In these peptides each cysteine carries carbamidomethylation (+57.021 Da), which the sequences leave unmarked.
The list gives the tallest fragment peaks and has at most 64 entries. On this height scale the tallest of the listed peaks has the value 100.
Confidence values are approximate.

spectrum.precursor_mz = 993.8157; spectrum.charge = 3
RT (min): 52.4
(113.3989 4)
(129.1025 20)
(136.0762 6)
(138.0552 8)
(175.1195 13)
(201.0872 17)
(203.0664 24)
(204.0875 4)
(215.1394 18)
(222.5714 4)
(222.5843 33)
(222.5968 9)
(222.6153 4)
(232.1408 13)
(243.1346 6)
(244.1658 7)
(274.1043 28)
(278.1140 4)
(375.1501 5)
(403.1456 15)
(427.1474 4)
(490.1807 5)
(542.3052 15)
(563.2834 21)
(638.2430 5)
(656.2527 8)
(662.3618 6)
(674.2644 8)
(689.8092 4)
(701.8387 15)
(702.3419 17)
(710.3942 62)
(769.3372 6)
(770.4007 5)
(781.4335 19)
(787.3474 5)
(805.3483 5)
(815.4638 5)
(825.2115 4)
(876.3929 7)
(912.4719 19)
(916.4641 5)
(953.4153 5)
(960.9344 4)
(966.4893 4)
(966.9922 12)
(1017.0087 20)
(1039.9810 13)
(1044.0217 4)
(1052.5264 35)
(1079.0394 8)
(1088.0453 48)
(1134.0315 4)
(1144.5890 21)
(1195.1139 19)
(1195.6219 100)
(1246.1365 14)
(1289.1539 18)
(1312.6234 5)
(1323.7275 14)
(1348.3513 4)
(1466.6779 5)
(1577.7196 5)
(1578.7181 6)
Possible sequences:
* SDAESTTLAATTYQSEKPSVMAPAPAAQR 0.99
Modifications: none | Formula: C125H203N35O47S | Calculated monoisotopic mass: 2978.4291 Da | Matched intensity: 67% | Protein's organism: Homo sapiens | Measured neutral mass: 2978.425 Da
Annotated peaks: immonium Y = 136.0762 | y1 = 175.1195 | AE internal = 201.0872 | b2 = 203.0664 | TL internal = 215.1394 | b3 = 274.1043 | a4 = 375.1501 | b4 = 403.1456 | b5 = 490.1807 | y5 = 542.3052 | y13²⁺ = 662.3618 | b7-H2O = 674.2644 | y7 = 710.3942 | y15²⁺ = 770.4007 | y8 = 781.4335 | b8-H2O = 787.3474 | b8 = 805.3483 | b9 = 876.3929 | y9 = 912.4719 | y18²⁺ = 966.4893 | y19²⁺ = 1017.0087 | y20-NH3²⁺ = 1044.0217 | y20²⁺ = 1052.5264 | y21-H2O²⁺ = 1079.0394 | y21²⁺ = 1088.0453 | y22²⁺ = 1144.5890 | y23²⁺ = 1195.1139 | y12 = 1195.6219 | y25²⁺ = 1289.1539 | y13 = 1323.7275

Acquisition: Sample: Homo sapiens. Conditions of this sample: material: bladder tissue; method: LC-MS/MS, Q Exactive HF. Acquired with HCD fragmentation.